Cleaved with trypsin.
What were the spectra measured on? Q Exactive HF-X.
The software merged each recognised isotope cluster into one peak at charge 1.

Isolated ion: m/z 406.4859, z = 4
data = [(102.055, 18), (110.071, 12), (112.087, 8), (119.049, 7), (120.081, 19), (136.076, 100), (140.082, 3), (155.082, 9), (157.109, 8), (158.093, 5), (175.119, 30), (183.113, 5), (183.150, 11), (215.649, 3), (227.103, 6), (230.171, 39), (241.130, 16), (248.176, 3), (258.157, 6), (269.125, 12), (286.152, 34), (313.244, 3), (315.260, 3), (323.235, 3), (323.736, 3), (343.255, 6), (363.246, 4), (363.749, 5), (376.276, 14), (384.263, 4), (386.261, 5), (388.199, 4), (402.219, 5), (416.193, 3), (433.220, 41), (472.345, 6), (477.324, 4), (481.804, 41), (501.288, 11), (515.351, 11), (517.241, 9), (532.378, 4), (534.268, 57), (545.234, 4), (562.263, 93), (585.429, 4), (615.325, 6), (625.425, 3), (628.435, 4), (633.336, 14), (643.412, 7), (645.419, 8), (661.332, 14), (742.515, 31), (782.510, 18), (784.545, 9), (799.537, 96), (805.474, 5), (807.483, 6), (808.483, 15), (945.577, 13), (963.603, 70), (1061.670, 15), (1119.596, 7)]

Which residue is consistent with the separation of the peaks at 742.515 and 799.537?
The observed gap, 57.022, agrees with the residue mass of glycine (G), 57.021.

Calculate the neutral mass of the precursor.
Take the m/z, subtract 1.00728, multiply what remains by 4, and you get 1621.914 Da.

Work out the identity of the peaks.
y1 +R 175.119, y2 +K(+229.16) 532.378, y3++ +I 323.235, y4 +P 742.515, y4+++ 248.176, y5 +G 799.537, y6++ +Y 481.804, y7 +V 1061.670, b2 +RE 286.152, b3 +F 433.220, b4 +E 562.263, b5 +V 661.332, y1-H2O 157.109, y1-NH3 158.093, y2-NH3 515.351, y3-NH3 628.435, y4-NH3++ 363.246, y5-NH3 782.510, y6-NH3 945.577, b2-NH3 269.125, b3-NH3 416.193, b4-NH3 545.234, a2 258.157, a4 534.268, a5 633.336, internal-GP 155.082, internal-GPIK(+229.16) 625.425, imm. E 102.055, imm. R-NH3 112.087, imm. F 120.081, imm. Y 136.076, cleaved tag 230.171

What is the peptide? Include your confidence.
REFEVYGPIK(+229.16)R [0.99]